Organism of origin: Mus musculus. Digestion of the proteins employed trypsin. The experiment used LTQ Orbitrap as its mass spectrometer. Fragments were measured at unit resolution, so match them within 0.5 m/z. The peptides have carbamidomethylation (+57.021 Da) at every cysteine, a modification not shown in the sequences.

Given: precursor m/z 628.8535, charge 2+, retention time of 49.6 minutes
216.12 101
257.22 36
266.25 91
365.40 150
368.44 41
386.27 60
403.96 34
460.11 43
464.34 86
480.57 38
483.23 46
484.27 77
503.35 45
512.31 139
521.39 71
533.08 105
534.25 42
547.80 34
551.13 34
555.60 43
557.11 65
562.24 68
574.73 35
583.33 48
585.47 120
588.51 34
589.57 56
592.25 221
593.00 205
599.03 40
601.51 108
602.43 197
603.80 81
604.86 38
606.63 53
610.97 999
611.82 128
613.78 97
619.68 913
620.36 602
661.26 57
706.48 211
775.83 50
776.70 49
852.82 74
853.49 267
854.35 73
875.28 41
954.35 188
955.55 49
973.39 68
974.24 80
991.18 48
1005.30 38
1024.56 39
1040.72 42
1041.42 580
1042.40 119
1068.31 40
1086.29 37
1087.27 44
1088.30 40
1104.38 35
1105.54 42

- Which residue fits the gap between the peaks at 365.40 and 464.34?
  Difference 98.94, in line with valine (V) (residue mass 99.07).

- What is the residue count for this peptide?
  A total of 11 residues.

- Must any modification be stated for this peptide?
  Yes, a heavy SILAC label on K11.

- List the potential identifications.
  TNSTFNQVVLK[Label:13C(6)] (almost certain)

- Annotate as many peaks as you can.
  {"b2": 216.12, "y2": 266.25, "y3": 365.40, "b4-H2O": 386.27, "y4": 464.34, "y9-H2O²⁺": 512.31, "y9²⁺": 521.39, "b5": 551.13, "parent-H2O²⁺": 619.68, "y6": 706.48, "y7": 853.49, "y7 isotope": 854.35, "b9-H2O": 973.39, "y9-NH3": 1024.56, "y9": 1041.42, "y9 isotope": 1042.40}